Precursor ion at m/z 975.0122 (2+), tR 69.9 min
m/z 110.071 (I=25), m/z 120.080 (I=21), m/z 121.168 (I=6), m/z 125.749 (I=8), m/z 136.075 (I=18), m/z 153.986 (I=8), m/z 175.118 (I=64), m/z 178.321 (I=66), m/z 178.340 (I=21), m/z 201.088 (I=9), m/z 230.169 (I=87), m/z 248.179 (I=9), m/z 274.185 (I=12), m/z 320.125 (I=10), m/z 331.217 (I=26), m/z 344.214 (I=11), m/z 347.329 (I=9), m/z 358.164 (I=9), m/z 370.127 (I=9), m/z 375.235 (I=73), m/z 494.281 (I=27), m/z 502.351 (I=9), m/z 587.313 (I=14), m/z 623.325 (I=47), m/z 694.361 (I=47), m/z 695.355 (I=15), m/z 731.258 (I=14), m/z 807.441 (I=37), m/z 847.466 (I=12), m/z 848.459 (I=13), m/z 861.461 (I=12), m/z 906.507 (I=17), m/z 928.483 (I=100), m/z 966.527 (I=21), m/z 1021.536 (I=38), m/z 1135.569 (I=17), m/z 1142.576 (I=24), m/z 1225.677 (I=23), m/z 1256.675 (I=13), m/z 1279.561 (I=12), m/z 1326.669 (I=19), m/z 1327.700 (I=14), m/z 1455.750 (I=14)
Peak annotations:
m/z 928.483: y9
m/z 230.169: whole tag
m/z 375.235: y3
m/z 175.118: y1
m/z 623.325: b3
m/z 694.361: b4
m/z 1021.536: b7
m/z 807.441: b5
m/z 494.281: b2
m/z 331.217: b1
m/z 1142.576: y11
m/z 136.075: Y immonium
m/z 1135.569: b9
m/z 906.507: b6
m/z 1455.750: y14
m/z 587.313: y5
m/z 201.088: EA internal
Rank 1: [TMT6plex]-TYEAIVDGGINPDSLR [99%]
Chemical formula: C82[13C]4H138N21[15N]O29; Calculated mass: 1948.0105 Da; Matched intensity: 62%; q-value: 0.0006; Protein match: Fatty acid synthase (FASN, P49327); Location: 86-101; Measured neutral mass: 1948.010 Da; Specificity: one end was not made by the enzyme; Order not shown by the fragments: I10-N11, P12-D13, S14-L15

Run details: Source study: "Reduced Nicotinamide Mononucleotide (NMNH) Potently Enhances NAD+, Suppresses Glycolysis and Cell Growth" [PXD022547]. In terms of species, the sample is from Homo sapiens. Conditions of this sample: material: cultured cells. The protease used was trypsin. The spectra come from Orbitrap Fusion Lumos, and fragmentation was by HCD.